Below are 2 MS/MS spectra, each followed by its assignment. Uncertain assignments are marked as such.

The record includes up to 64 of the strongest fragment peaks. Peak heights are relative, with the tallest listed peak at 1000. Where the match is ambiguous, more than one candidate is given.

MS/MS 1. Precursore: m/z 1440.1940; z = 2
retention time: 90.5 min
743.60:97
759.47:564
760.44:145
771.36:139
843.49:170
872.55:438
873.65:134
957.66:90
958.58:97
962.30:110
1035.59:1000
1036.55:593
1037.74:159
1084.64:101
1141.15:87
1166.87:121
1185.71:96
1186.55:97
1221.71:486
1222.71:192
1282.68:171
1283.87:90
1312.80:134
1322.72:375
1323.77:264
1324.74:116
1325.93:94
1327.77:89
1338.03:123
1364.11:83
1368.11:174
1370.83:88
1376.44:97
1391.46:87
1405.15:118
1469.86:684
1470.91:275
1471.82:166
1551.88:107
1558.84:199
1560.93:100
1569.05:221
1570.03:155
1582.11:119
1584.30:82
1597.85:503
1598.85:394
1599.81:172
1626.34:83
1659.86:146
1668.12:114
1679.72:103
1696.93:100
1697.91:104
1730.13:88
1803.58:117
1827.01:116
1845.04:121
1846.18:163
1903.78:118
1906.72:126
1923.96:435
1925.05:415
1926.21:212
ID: VVVDVSQDDPEVQFTWYINNEQVR, probability 0.90
Explained peaks: y8 = 1035.59 | y11 = 1469.86 | y8 iso1 = 1036.55 | y6 = 759.47 | y12 = 1597.85 | y9 = 1221.71 | y7 = 872.55 | y12 iso1 = 1598.85 | y10 = 1322.72 | y11 iso1 = 1470.91 | y10 iso1 = 1323.77 | y9 iso1 = 1222.71 | b12 = 1282.68 | b16 iso1 = 1846.18 | y6 iso1 = 760.44 | y7 iso1 = 873.65 | b16 = 1845.04 | b16-H2O = 1827.01 | y15^2 = 962.30 | y13 iso1 = 1697.91 | y13 = 1696.93 | b12 iso1 = 1283.87 | b9 = 957.66 | y18^2 = 1141.15

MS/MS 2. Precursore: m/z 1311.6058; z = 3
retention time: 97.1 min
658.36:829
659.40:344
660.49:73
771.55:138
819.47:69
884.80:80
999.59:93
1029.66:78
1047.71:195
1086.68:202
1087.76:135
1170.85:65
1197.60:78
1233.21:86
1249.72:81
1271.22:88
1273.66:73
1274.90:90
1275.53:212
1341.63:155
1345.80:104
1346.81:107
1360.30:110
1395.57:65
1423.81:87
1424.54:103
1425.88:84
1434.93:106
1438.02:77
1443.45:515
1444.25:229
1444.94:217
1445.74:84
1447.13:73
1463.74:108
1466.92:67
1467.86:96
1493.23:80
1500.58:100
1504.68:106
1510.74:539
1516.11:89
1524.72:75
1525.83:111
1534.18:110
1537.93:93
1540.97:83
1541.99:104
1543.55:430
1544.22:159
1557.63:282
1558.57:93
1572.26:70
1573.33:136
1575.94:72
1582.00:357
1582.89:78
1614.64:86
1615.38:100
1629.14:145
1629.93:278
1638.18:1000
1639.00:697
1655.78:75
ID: AFEETQIDIPGGGSHGGSTMSLWEVMQSDLIPEEQR picked at isotope +1, probability 0.20; AFEETQIDIPGGGSHGGSTMSLWEVMQ[+0.9840]SDLIPEEQR, probability 0.15
Explained peaks (top candidate): b31^2 = 1638.18 | y5 = 658.36 | y27^2 = 1443.45 | y5 iso1 = 659.40 | y29^2 = 1557.63 | y12 = 1444.94 | y9 = 1086.68 | b9 = 1047.71 | y6 = 771.55 | y9 iso1 = 1087.76 | y11 iso1 = 1346.81 | y11 = 1345.80 | y8 = 999.59 | b27^2 = 1423.81 | y7 = 884.80 | b9-H2O = 1029.66 | b29^2 = 1524.72 | b30-H2O^2 = 1572.26 | b7 = 819.47

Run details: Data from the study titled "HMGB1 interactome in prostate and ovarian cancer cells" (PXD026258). Source organism: Homo sapiens. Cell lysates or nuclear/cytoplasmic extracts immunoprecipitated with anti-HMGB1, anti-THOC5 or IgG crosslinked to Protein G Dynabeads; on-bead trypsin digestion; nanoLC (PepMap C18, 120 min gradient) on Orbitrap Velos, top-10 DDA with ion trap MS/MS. Conditions of this sample: material: cancer cells. Cleaved with trypsin. MS/MS on LTQ Orbitrap Velos, fragmentation by CID. Fragment tolerance: 0.5 m/z.